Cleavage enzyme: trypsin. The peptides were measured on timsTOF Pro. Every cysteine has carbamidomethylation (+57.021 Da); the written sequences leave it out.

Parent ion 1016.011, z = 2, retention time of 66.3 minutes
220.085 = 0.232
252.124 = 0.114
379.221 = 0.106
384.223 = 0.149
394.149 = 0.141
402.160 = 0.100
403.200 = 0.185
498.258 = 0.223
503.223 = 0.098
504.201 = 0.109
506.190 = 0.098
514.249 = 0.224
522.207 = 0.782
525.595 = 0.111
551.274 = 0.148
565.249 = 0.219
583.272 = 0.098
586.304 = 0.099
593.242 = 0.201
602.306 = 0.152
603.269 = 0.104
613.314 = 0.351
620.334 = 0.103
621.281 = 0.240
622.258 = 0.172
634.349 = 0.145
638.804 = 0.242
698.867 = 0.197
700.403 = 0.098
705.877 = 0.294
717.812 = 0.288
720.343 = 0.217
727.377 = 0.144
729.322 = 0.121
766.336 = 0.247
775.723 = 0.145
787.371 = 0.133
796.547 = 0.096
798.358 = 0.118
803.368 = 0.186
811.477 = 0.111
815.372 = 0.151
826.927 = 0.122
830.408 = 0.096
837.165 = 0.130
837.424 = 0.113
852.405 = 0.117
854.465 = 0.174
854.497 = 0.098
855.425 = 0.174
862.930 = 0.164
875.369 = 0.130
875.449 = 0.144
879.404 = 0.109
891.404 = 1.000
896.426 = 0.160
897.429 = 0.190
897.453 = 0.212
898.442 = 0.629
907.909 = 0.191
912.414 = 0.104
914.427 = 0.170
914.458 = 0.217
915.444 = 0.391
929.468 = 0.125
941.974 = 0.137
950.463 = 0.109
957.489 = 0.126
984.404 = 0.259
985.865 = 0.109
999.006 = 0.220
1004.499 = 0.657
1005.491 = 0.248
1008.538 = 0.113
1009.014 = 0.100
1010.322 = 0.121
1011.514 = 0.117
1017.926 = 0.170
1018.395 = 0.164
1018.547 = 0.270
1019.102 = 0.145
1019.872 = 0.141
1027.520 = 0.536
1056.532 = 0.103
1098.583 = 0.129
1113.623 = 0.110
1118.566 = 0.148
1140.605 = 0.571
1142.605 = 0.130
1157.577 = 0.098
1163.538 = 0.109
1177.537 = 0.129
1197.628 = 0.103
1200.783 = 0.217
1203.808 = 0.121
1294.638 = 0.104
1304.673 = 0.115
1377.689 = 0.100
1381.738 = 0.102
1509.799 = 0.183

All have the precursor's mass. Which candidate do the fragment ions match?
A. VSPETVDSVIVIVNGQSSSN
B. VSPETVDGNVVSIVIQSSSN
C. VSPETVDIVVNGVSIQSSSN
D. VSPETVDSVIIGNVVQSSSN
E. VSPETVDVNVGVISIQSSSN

Answer: D
Series b and y, matched ions: 8 for A, 4 for B, 4 for C, 13 for D and 4 for E.

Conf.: near certain, 99%
Annotated peaks: {"y4": 394.149, "y5": 522.207, "y6": 621.281, "y7": 720.343, "y9": 891.404, "y10": 1004.499, "b5": 514.249, "b6": 613.314, "b8": 815.372, "b9": 914.458, "b10": 1027.520, "b11": 1140.605, "b12": 1197.628, "b15": 1509.799, "y5-H2O": 504.201, "y6-H2O": 603.269, "b9-H2O": 896.426, "b13-NH3": 1294.638, "a8": 787.371, "int. IGNV": 384.223}